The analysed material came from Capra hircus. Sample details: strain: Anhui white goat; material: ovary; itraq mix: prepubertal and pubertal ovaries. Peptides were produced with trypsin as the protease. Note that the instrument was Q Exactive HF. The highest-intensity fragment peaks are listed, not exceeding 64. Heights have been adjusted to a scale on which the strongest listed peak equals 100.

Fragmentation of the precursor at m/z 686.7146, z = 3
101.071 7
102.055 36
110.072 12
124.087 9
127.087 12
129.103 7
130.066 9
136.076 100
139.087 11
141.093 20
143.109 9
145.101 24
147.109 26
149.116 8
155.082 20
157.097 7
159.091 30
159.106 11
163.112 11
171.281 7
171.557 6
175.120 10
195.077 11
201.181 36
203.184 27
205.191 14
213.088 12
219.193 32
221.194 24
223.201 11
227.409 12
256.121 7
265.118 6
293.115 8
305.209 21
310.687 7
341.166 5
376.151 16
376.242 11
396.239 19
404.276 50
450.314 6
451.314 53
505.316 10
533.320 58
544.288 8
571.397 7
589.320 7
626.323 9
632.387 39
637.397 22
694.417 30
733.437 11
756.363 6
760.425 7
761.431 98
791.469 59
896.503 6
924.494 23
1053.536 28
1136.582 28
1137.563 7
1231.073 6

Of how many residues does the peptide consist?
Peptide length = 12 residues.

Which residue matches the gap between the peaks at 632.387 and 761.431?
A residue mass of 129.043, that of glutamate (E), matches the observed gap of 129.044.

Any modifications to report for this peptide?
Yes, it carries an iTRAQ 8-plex tag on the N-terminus and an iTRAQ 8-plex tag on K12.

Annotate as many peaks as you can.
451.31 = y1 | 637.40 = y2 | 694.42 = y3 | 791.47 = y4 | 396.24 = y4++ | 404.28 = b1 | 533.32 = b2 | 632.39 = b3 | 761.43 = b4 | 924.49 = b5 | 1053.54 = b6 | 310.69 = y2-NH3++ | 1136.58 = b7-H2O | 733.44 = a4 | 896.50 = a5 | 127.09 = int. PG-CO | 155.08 = int. PG | 265.12 = int. EY-CO | 293.12 = int. EY | 102.06 = immonium E | 136.08 = immonium Y | 159.09 = immonium W | 305.21 = intact tag

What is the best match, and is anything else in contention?
(+304.21)-VEVEYETLPGWK(+304.21)
ID confidence: 99%

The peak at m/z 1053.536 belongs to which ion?
You are looking at b6 at m/z 1053.536, which corresponds to the first 6 residues (VEVEYE), charge 1+.

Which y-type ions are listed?
y1, y2, y3 and y4.

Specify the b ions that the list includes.
b1, b2, b3, b4, b5 and b6.

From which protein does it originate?
Adenylosuccinate synthetase (A0A8C2Y3S6), residues 472 to 483; number of other genes with the same peptide: 1.